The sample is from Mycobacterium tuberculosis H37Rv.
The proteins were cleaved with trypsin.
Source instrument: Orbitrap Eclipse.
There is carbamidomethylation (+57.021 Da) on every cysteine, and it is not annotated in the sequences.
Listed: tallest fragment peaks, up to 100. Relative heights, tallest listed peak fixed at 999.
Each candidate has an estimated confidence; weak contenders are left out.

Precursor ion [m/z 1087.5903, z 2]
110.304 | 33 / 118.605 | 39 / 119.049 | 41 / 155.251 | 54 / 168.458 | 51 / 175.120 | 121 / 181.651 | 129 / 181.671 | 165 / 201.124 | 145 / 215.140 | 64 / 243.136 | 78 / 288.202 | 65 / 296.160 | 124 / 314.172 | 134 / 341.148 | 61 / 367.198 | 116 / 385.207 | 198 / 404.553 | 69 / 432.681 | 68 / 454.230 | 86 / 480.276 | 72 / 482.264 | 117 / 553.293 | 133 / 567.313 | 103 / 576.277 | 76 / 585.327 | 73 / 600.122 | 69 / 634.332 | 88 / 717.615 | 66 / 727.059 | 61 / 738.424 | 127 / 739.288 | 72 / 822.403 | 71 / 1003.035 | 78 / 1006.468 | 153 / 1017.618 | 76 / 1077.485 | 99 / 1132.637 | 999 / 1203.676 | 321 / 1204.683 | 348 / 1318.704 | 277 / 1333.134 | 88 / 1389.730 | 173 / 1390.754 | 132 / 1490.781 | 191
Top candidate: EIAALSVTADAPPTVSYSLIR
P(correct): 0.99
Lower-ranked matches: none close
Mass error: +1.4 ppm | Taxon: Mycobacterium tuberculosis | Neutral mass: 2173.166 Da | Order taken from the database: E1-I2, L5-S6, P12-V15, S16-L19
Peak assignments:
m/z 175.12: y1
m/z 288.20: y2
m/z 738.42: y6
m/z 1132.64: y10
m/z 1203.68: y11
m/z 1318.70: y12
m/z 1389.73: y13
m/z 1490.78: y14
m/z 243.14: b2
m/z 314.17: b3
m/z 385.21: b4
m/z 585.33: b6
m/z 296.16: b3-H2O
m/z 367.20: b4-H2O
m/z 480.28: b5-H2O
m/z 567.31: b6-H2O
m/z 215.14: a2
m/z 201.12: int. LS
m/z 482.26: int. PPTVS
m/z 1204.68: y11 isotope